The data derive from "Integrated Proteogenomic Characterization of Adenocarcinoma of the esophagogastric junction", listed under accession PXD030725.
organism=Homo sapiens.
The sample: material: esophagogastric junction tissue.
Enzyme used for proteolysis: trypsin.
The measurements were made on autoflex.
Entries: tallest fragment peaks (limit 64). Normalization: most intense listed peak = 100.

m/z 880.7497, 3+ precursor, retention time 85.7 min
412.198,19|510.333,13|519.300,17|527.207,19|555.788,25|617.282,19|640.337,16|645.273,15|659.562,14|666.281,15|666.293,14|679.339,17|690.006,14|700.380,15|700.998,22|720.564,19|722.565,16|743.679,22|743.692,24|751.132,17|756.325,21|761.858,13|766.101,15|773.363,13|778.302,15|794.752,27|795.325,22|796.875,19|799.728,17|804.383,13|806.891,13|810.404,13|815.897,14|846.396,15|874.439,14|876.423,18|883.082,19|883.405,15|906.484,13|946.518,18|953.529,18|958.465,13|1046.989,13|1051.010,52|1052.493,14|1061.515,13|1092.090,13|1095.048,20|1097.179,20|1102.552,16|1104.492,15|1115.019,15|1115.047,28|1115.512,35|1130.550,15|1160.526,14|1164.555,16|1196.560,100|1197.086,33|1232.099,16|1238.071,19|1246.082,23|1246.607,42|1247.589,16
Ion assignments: -
Interpretation: none found
Measured neutral mass: 2639.227 Da